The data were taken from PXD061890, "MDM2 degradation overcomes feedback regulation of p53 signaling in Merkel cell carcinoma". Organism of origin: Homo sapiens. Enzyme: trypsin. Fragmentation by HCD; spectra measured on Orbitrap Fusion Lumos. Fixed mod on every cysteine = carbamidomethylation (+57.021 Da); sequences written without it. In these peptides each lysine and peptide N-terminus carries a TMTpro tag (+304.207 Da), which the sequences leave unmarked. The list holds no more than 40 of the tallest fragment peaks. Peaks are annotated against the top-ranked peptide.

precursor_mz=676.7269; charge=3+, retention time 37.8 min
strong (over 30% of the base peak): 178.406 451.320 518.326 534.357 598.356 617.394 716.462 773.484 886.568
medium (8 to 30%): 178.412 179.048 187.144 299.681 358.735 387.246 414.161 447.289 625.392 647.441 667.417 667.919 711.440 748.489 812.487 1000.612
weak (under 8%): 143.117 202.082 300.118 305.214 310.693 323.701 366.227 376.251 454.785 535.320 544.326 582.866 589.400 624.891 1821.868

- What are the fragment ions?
  451.320 [y1+], 598.356 [y2+], 299.681 [y2++], 711.440 [y3+], 812.487 [y4+], 376.251 [b1+], 447.289 [b2+], 518.326 [b3+], 617.394 [b4+], 716.462 [b5+], 773.484 [b6+], 886.568 [b7+], 1000.612 [b8+], 534.357 [y2-CH4SO+], 647.441 [y3-CH4SO+], 748.489 [y4-CH4SO+], 589.400 [a4+], 202.082 [internal NS], 305.214 [whole tag]

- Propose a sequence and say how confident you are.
  AAAVVGINSETIM(ox)K
Certainty: 0.99

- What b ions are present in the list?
  b1, b2, b3, b4, b5, b6, b7 and b8.

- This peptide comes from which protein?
  Bifunctional methylenetetrahydrofolate dehydrogenase/cyclohydrolase, mitochondrial (MTHFD2, P13995), residues 91 to 104.

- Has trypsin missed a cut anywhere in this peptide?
  Count: 0.

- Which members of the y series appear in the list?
  y1, y2, y3 and y4.